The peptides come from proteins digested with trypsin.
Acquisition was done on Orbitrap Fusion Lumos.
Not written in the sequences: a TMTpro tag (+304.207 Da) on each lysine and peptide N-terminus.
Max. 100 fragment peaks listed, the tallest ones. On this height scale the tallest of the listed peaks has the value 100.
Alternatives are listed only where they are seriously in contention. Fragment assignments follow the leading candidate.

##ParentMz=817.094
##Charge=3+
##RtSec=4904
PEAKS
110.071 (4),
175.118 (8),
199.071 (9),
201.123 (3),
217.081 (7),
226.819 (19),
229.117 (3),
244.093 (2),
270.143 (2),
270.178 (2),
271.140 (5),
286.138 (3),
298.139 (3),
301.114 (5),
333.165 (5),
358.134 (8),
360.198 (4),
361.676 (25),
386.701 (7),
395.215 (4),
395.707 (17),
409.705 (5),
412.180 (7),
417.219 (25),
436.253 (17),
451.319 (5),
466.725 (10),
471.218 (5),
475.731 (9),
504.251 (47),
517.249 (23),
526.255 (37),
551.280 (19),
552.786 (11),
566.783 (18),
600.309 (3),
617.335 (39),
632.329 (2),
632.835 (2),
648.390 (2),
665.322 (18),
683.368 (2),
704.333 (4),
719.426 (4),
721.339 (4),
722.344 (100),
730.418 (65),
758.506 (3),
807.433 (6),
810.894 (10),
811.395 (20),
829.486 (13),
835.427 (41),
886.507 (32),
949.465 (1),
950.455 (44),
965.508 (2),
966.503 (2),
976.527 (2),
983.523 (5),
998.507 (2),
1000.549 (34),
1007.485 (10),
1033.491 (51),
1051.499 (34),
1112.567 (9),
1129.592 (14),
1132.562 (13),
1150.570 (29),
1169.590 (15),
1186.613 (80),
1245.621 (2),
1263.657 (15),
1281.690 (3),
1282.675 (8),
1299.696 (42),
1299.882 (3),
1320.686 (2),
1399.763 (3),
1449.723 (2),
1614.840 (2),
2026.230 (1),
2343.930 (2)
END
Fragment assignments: 175.118 is y1, 199.071 is DT-H2O internal, 201.123 is TV internal, 217.081 is DT internal, 229.117 is LD internal, 244.093 is EN internal, 270.178 is VIG internal, 271.140 is NGV internal, 286.138 is GLD internal, 301.114 is GEN internal, 358.134 is GENG internal, 360.198 is y3, 417.219 is y4, 436.253 is b1, 504.251 is y5, 551.280 is b2, 600.309 is y6-NH3, 617.335 is y6, 665.322 is b3, 704.333 is b4-H2O, 722.344 is b4, 730.418 is y7, 807.433 is a5, 829.486 is y8, 835.427 is b5, 886.507 is y9, 950.455 is b6, 983.523 is y10-NH3, 998.507 is y20-H2O²⁺, 1000.549 is y10, 1033.491 is b7-H2O, 1051.499 is b7, 1112.567 is y11-NH3, 1129.592 is y11, 1132.562 is b8-H2O, 1150.570 is b8, 1169.590 is y12-NH3, 1186.613 is y12, 1263.657 is b9, 1281.690 is y13-H2O, 1282.675 is y13-NH3, 1299.696 is y13, 1320.686 is b10, 1449.723 is b11, 1614.840 is y16
Possible sequences:
- MDNGLDTVIGENGVLLSGGQR: firm, 99%
Share of listed intensity explained: 75%
Observed mass: 2448.260 Da
Order taken from the database: G19-Q20